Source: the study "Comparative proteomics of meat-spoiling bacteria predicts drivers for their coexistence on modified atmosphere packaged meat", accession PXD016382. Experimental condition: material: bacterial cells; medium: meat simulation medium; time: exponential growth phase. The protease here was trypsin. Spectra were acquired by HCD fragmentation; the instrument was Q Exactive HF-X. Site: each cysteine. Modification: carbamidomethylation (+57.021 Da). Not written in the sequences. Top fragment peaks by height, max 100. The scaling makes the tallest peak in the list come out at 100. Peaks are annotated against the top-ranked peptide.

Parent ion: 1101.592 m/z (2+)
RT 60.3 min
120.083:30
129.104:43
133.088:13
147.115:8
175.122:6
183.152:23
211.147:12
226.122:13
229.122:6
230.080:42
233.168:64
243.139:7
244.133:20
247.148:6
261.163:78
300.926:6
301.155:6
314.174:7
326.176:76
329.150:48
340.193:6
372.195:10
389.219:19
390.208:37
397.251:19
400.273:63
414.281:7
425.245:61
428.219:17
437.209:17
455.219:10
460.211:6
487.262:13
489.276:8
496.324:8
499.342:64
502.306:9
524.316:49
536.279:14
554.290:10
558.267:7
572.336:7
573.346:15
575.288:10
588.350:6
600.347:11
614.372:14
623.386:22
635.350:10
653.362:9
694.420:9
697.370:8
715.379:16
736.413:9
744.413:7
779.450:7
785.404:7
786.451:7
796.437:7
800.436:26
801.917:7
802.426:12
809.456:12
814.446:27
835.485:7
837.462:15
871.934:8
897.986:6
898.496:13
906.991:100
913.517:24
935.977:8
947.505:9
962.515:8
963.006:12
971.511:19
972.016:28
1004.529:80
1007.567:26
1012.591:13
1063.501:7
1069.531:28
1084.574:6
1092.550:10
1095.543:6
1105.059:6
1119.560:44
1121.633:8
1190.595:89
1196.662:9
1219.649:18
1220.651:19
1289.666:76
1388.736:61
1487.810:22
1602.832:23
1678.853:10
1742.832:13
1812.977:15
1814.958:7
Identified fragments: y1 +K 147.115, y3 +PR 400.273, y4 +V 499.342, y5 +D 614.372, y7 +GE 800.436, y8 +F 947.505, y9 +G 1004.529, y10 +D 1119.560, y11 +A 1190.595, y12 +V 1289.666, y13 +V 1388.736, y14 +V 1487.810, y14++ 744.413, y15 +D 1602.832, y15++ 801.917, y17 +PI 1812.977, y17++ 906.991, y18++ +E 971.511, b2 +FL 261.163, b3 +E 390.208, b4 +P 487.262, b5 +I 600.347, b6 +D 715.379, b7 +V 814.446, b8 +V 913.517, b9 +V 1012.591, y1-H2O 129.104, y17-H2O++ 897.986, y18-H2O++ 962.515, y18-NH3++ 963.006, b3-H2O 372.195, b6-H2O 697.370, b7-H2O 796.437, a2 233.168, a7 786.451, int. PI-CO 183.152, int. PI 211.147, int. ID 229.122, int. LE 243.139, int. DVV 314.174, int. PID 326.176, int. LEP 340.193, int. PIDV 425.245, int. EPID 455.219, int. PIDVV 524.316, int. PIDVVV 623.386, imm F 120.083, y15++ iso1 802.426, y18++ iso1 972.016
Suggested sequence: FLEPIDVVVADGFGEDVPRK
Probability correct: 99%
Modifications: none; Taxon: Brochothrix thermosphacta; Stretches of unproven order: F1-L2, G14-E15, P18-R19